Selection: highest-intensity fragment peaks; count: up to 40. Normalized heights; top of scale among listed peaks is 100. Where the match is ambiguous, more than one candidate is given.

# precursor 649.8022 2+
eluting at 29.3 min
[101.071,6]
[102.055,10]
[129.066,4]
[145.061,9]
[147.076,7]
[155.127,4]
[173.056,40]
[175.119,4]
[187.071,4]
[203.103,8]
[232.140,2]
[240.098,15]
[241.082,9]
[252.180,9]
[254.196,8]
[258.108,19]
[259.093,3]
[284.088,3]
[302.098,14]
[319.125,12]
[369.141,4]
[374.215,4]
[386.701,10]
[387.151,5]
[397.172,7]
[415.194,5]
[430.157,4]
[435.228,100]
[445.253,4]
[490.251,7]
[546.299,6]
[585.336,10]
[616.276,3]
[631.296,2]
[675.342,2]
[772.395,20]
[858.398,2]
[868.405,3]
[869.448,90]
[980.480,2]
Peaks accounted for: 175.119 -> y1+ +R, 374.215 -> y3+ +AQ, 445.253 -> y4+ +A, 546.299 -> y5+ +T, 675.342 -> y6+ +E, 772.395 -> y7+ +P, 386.701 -> y7++, 869.448 -> y8+ +P, 435.228 -> y8++, 173.056 -> b1+ +[+43.0058]-E, 302.098 -> b2+ +E, 430.157 -> b3+ +Q, 980.480 -> y9-NH3+, 490.251 -> y9-H2O++, 284.088 -> b2-H2O+, 145.061 -> a1+, 240.098 -> int(EQ-H2O), 258.108 -> int(EQ), 101.071 -> immonium Q, 102.055 -> immonium E
Possible sequences: {"[+43.0058]-EEQPPETAAQR": "high"}
PTMs: carbamylation on the N-terminus
Chemical formula: C52H83N17O22
Precursor error: -0.0 ppm
Matched intensity: 77%
Species: Homo sapiens

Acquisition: Species sampled: Homo sapiens. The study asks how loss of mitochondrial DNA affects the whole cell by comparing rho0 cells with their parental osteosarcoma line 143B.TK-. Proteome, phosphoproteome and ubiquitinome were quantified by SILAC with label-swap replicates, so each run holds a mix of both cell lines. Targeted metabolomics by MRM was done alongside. Sample details: material: cells; strain: 143B.TK- and its rho0 derivative (mixed); method: SILAC labelling, Q Exactive; silac mix: rho0 cells versus parental 143B.TK- cells. Dissociation method: HCD.